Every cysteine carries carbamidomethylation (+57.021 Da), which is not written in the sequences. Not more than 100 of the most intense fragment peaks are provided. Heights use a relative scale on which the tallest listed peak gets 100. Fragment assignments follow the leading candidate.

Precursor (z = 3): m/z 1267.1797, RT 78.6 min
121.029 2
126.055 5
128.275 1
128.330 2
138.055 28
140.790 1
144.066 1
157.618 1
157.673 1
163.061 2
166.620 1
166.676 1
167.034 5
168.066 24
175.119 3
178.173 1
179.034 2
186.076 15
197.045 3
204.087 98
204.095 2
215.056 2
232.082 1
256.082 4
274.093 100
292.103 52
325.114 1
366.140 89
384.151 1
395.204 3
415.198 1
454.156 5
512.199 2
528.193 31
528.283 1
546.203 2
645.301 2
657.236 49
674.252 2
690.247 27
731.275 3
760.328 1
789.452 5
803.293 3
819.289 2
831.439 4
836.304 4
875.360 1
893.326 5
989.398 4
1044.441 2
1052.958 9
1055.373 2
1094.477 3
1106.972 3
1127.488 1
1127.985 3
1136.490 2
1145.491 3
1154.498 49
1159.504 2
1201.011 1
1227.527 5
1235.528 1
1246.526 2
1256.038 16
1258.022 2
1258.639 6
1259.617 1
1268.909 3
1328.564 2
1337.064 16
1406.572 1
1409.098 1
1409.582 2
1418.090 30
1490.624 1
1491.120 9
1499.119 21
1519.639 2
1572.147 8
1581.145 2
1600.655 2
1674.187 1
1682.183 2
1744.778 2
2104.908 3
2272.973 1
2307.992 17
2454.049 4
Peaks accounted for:
175.119: y1 +R
395.204: y3 +GY
645.301: y5 +SY
760.328: y6 +D
875.360: y7 +D
989.398: y8 +N
1159.504: y10 +GL
1246.526: y11 +S
1406.572: y12 +C
415.198: b3 +LDW
528.283: b4 +L
1328.564: b12-NH3
138.055: oxonium HexNAc fragment
144.066: oxonium HexNAc fragment
168.066: oxonium HexNAc-2H2O
186.076: oxonium HexNAc-H2O
204.087: oxonium HexNAc
274.093: oxonium NeuAc-H2O
292.103: oxonium NeuAc
366.140: oxonium HexHexNAc
512.199: oxonium HexHexNAcFuc
528.193: oxonium Hex2HexNAc
657.236: oxonium HexHexNAcNeuAc
1052.958: Y0++
1154.498: Y1++
1227.527: Y1+Fuc++
1256.038: Y2++
1337.064: Y3++
1418.090: Y4++
1499.119: Y5++
2104.908: Y0
2307.992: Y1
2454.049: Y1+Fuc
Peptide call: LDWLGN(HexNAc3Hex4Fuc1NeuAc1)CSGLNDDSYGYR
Confidence: probable, 90%
Mods: an N-glycan of composition HexNAc3Hex4Fuc1NeuAc1 on N6 | Chemical formula: C155H235N29O79S | Share of listed intensity explained: 80% | Taxon: Mus musculus | Residues whose order the peaks leave open: L1-W3, G5-N6, G9-L10, S14-Y15, G16-Y17

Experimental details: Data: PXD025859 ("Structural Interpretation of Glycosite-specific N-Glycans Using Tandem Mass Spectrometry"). Sample conditions: organism: Mus musculus; material: brain; treatment: hexosaminidase. Proteolysis: trypsin. Acquisition details: instrument Orbitrap Fusion Lumos, fragmentation HCD.